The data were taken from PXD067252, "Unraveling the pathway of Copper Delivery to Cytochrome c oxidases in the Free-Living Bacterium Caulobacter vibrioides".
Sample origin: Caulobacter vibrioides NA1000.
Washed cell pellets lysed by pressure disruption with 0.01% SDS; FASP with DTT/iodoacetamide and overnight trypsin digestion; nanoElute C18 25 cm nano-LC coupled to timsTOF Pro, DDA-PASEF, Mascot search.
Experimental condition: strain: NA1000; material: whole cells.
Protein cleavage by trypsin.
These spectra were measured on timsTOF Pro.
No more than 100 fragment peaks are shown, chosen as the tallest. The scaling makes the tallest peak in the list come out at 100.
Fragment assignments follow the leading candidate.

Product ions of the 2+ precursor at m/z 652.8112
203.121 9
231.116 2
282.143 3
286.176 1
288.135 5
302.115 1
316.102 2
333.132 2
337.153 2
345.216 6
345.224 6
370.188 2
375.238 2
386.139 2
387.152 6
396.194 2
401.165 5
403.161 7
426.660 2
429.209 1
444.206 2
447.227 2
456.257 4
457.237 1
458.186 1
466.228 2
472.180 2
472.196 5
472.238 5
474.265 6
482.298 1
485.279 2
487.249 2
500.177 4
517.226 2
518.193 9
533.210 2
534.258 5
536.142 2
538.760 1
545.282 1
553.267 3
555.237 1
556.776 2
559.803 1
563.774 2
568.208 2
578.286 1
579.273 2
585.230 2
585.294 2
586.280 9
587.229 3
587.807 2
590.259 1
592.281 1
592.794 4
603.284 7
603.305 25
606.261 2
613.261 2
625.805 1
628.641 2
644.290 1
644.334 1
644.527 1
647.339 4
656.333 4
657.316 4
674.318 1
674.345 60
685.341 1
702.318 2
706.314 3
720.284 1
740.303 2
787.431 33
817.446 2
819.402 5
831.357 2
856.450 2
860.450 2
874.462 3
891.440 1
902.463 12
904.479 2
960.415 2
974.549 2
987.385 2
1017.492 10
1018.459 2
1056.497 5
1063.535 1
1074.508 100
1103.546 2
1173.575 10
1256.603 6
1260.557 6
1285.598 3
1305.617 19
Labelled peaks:
y3 +GIR: 345.224
y4 +E: 474.265
y5 +E: 603.305
y6 +A: 674.345
y7 +I: 787.431
y8 +D: 902.463
y9 +D: 1017.492
y10 +G: 1074.508
y11 +V: 1173.575
b2 +MV: 231.116
b3 +G: 288.135
b4 +D: 403.161
b5 +D: 518.193
b7 +IA: 702.318
b8 +E: 831.357
b9 +E: 960.415
y4-18: 456.257
y4-17: 457.237
y5-18: 585.294
y5-17: 586.280
y6-18: 656.333
y6-17: 657.316
y10-18: 1056.497
y11-18^2: 578.286
b5-18: 500.177
b6-18: 613.261
a2: 203.121
a7: 674.318
precursor-17^2: 644.290
internal VGDD: 387.152
internal GDDI: 401.165
Ranking: {"MVGDDIAEEGIR": "99%"}
Calculated monoisotopic mass: 1303.6078 Da
Matched intensity: 66%
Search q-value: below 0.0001
Protein match: Ferritin-like superfamily protein (CCNA_03593, A0A0H3CDI1)
Observed mass: 1303.608 Da